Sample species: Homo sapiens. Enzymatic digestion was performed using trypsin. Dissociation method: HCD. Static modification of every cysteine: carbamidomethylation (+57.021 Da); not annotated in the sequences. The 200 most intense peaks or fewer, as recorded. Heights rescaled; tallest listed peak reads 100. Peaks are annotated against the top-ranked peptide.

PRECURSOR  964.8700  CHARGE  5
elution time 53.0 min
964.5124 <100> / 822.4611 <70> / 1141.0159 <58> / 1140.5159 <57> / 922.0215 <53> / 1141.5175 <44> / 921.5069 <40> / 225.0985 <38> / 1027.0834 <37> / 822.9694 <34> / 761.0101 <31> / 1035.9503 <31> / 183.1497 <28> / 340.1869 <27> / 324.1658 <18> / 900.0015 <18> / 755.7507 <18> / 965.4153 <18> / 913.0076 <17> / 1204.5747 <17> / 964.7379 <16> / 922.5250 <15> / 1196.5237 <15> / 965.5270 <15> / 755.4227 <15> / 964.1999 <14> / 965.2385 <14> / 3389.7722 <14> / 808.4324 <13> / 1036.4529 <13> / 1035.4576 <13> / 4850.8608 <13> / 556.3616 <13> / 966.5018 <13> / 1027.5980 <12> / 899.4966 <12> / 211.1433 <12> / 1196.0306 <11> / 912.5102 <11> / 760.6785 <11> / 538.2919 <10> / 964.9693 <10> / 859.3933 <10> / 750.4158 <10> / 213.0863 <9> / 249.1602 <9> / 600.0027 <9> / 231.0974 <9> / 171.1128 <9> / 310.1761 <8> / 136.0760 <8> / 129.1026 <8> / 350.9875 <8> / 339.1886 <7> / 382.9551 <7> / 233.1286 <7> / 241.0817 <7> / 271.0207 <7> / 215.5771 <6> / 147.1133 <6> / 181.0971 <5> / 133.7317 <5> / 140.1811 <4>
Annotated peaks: {"147.11": "y1+ +K", "310.18": "y2+ +Y", "538.29": "y4+ +DI", "966.50": "y7+ +WLE", "1035.46": "y16++", "1140.52": "y18++ +PI", "760.68": "y18+++", "225.10": "b2+ +SH", "324.17": "b3+ +V", "822.46": "b14++", "921.51": "b16++ +PT", "129.10": "y1-H2O+", "1196.03": "y19-H2O++", "912.51": "b16-H2O++", "913.01": "b16-NH3++", "183.15": "int PL-CO", "211.14": "int PL", "213.09": "int ET-H2O", "231.10": "int ET", "340.19": "int PLE", "136.08": "Imm-Y", "761.01": "y18+++ 13C", "822.97": "b14++ 13C", "1035.95": "y16++ 13C", "1036.45": "y16++ 13C2", "1141.02": "y18++ 13C", "1141.52": "y18++ 13C2", "1196.52": "y19-H2O++ 13C"}
Plausible peptides:
1. SHVSKPPLRPHFFIPTPLETEEPIDDEEQDDEKWLEDIYK picked at isotope +1 (prob. 90%)
PTMs: none
Elemental formula: C219H324N52O71
Bonds covered: 10 of 39
Taxon: Homo sapiens
Observed mass: 4819.314 Da (M+1 peak)
Order taken from the database: S1-H2, S4-I14, P15-T16, P17-E22, P23-I24, D25-K33, W34-E36, D37-I38